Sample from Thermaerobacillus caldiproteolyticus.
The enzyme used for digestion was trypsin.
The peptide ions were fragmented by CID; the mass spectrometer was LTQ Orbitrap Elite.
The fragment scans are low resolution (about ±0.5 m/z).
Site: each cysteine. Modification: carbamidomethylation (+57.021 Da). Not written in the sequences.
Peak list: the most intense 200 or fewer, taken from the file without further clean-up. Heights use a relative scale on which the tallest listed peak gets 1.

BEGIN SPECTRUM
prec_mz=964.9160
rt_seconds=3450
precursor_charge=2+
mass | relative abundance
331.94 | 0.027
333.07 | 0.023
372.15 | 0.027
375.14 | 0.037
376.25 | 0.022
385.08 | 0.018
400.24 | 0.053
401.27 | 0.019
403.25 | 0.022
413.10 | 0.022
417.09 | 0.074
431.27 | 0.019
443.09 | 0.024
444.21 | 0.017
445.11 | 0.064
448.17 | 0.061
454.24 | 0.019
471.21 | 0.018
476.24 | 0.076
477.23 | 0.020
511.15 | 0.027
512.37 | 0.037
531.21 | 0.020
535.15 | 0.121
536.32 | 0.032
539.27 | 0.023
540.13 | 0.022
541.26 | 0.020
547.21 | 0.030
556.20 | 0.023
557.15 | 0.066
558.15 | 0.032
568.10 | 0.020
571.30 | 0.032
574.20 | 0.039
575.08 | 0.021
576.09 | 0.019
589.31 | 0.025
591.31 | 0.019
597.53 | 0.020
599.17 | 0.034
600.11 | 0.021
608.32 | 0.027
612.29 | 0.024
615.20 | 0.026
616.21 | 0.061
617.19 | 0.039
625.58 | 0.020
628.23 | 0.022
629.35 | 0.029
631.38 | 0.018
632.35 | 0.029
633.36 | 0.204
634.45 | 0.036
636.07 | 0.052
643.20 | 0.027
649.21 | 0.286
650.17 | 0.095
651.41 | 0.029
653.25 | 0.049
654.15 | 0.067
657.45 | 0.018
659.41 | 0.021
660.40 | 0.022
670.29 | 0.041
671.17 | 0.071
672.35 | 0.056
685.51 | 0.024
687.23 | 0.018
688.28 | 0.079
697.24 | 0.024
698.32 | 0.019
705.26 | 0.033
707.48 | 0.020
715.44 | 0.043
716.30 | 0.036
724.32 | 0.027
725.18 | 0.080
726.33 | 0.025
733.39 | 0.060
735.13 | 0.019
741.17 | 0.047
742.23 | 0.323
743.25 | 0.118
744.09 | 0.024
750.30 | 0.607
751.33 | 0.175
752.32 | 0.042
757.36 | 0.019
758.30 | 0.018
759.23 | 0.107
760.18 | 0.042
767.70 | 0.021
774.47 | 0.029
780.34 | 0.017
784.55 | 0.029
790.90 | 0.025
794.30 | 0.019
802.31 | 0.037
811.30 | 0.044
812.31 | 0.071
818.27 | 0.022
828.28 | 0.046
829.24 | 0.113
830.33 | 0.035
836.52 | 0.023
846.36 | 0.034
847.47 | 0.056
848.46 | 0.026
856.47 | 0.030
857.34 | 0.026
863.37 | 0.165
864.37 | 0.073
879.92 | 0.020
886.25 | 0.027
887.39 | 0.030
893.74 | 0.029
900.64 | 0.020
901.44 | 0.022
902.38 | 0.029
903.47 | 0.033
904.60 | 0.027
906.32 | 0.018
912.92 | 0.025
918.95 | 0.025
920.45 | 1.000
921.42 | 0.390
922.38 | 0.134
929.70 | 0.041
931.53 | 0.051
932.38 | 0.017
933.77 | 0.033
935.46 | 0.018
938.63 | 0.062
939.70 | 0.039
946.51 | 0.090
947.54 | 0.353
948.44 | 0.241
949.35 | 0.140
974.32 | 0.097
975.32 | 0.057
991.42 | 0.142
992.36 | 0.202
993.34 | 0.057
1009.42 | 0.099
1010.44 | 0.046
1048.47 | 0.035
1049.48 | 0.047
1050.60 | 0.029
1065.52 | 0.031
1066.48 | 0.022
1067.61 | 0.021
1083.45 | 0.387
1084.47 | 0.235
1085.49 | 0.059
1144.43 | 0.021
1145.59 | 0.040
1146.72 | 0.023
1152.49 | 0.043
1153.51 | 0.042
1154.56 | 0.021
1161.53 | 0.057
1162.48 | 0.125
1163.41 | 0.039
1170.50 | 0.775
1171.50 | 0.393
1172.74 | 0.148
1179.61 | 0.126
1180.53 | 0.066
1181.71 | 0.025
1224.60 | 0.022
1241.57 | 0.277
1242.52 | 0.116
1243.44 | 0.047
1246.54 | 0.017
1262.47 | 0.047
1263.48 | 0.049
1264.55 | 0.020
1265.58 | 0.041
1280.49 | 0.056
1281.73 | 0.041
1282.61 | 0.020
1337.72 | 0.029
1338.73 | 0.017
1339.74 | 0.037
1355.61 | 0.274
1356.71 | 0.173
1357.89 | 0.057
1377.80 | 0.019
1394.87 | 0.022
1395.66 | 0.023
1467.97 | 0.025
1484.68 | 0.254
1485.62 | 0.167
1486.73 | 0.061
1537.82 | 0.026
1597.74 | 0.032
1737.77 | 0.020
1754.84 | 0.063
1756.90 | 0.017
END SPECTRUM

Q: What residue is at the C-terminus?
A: Arginine, written R.

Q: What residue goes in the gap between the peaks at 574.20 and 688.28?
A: A difference of 114.08 is observed; it matches asparagine (N), residue mass 114.04.

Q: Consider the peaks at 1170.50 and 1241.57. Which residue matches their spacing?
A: Peak-to-peak difference 71.07; matches alanine (A), residue mass 71.04.

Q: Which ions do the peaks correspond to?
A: y3 +AER (375.14); y4 +C (535.15); y5 +N (649.21); y6 +T (750.30); y7 +L (863.37); y8 +G (920.45); y9 +Y (1083.45); y10 +S (1170.50); y11 +A (1241.57); y12 +N (1355.61); y13 +E (1484.68); y14 +I (1597.74); b4 (445.11); b5 +E (574.20); b6 +N (688.28); b7 +A (759.23); b9 +SY (1009.42); b11 +GL (1179.61); b12 +T (1280.49); y8-H2O (902.38); y9-H2O (1065.52); y10-H2O (1152.49); b5-H2O (556.20); b5-NH3 (557.15); b6-H2O (670.29); b6-NH3 (671.17); b7-NH3 (742.23); b8-NH3 (829.24); b9-H2O (991.42); b9-NH3 (992.36); b10-H2O (1048.47); b10-NH3 (1049.48); b11-H2O (1161.53); b11-NH3 (1162.48); b16-NH3 (1737.77); y4 isotope (536.32); b5-NH3 isotope (558.15); y5 isotope (650.17); b7-NH3 isotope (743.25); y6 isotope (751.33); b7 isotope (760.18); b8-NH3 isotope (830.33); y7 isotope (864.37); y8 isotope (921.42); b9-NH3 isotope (993.34); b9 isotope (1010.44); b10-NH3 isotope (1050.60); y9 isotope (1084.47); b11-NH3 isotope (1163.41); y10 isotope (1171.50); b11 isotope (1180.53); y11 isotope (1242.52); y12 isotope (1356.71); y13 isotope (1485.62)

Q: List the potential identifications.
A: {"GCNIENASYGLTNCAER": "high"}

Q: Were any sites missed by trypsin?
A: None present.

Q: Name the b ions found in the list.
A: b4, b5, b6, b7, b9, b11 and b12.

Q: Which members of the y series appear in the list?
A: y3, y4, y5, y6, y7, y8, y9, y10, y11, y12, y13 and y14.

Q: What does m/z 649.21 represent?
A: The peak at m/z 649.21 belongs to y5, i.e. the last 5 residues (NCAER), charge 1+.